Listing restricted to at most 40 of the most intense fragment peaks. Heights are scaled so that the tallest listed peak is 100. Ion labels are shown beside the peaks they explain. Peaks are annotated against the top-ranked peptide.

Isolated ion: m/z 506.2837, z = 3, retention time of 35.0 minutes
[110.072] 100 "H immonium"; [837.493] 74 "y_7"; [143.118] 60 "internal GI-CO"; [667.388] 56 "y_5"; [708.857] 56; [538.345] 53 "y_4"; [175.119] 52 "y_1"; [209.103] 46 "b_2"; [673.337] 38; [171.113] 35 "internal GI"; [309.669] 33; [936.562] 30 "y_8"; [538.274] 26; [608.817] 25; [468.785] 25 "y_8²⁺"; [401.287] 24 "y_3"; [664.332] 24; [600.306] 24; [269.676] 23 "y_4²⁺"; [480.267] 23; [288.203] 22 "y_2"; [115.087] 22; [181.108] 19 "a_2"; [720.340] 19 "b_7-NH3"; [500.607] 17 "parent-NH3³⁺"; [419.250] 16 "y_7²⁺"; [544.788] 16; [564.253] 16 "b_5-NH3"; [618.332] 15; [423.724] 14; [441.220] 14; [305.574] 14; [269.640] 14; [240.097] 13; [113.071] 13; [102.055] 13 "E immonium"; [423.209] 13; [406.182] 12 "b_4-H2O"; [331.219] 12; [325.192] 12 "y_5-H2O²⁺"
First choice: HANTR(cit)VGIEHLLR (90%)
Formula: C65H109N23O19 | Calculated mass: 1515.8270 Da | Mass error: +1.5 ppm | Share of listed intensity explained: 64% | Cleavages seen: 8 of 12 | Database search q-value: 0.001 | Protein match: Collagen alpha-3(VI) chain (Col6a3, E9PWQ3) | Location: 1713-1725 | Order taken from the database: H1-A2, N3-R5, G7-I8

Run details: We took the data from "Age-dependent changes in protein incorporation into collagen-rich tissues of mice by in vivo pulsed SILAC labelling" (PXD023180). Sample from Mus musculus. Sample details: treatment: pulsed SILAC heavy lysine diet. The peptides result from digestion with trypsin. The experiment used HCD for fragmentation.